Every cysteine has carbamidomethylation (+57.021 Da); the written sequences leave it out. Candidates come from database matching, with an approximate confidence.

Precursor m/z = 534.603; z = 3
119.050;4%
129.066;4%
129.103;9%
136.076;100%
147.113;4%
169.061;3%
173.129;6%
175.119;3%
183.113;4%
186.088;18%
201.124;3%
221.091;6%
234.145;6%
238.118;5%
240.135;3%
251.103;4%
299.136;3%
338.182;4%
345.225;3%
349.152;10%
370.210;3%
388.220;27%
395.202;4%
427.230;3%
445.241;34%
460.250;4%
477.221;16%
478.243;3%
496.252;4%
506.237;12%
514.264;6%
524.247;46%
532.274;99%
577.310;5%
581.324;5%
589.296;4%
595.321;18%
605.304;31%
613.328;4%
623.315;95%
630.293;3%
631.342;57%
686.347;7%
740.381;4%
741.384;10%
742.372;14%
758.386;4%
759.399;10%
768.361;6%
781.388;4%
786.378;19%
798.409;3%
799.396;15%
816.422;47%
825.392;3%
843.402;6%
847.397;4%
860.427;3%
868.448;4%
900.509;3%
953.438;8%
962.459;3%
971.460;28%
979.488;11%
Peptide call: HTVGEVYGQVSGPGSK [almost certain, 99%]
Modifications: none
Formula: C69H108N20O24
Explained intensity: 88%
Bonds covered: 12 of 15
Protein match: Uncharacterized protein (SMACR_07879, A0A8S8ZDV0)
Protein positions: 29-44
Protein's organism: Sordaria macrospora
Observed mass: 1600.787 Da
Assignments:
ion	m/z
y1 +K	147.113
y2 +S	234.145
y4 +PG	388.220
y5 +G	445.241
y6 +S	532.274
y7 +V	631.342
y8 +Q	759.399
y9 +G	816.422
y10 +Y	979.488
b3 +HTV	338.182
b4 +G	395.202
b5 +E	524.247
b6 +V	623.315
b7 +Y	786.378
b8 +G	843.402
b9 +Q	971.460
y1-H2O	129.103
y4-H2O	370.210
y5-H2O	427.230
y6-H2O	514.264
y7-H2O	613.328
y8-H2O	741.384
y8-NH3	742.372
y9-H2O	798.409
y9-NH3	799.396
y10-NH3	962.459
b5-H2O	506.237
b6-H2O	605.304
b7-H2O	768.361
b8-H2O	825.392
a5	496.252
a6	595.321
a7	758.386
internal TV-CO	173.129
internal TV-H2O	183.113
internal GQ	186.088
internal TV	201.124
internal YG	221.091
internal SGPG	299.136
internal YGQ	349.152
imm Y	136.076

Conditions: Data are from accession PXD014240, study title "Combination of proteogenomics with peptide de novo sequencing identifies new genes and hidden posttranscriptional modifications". Sample species: Sordaria macrospora. The sample: strain: R19027 (wild type); genotype: wild type; genome: PRJNA391581; material: mycelium; time: 7 days; medium: BMM liquid medium; method: trypsin digestion, pH 8. Proteins were subjected to digestion with trypsin.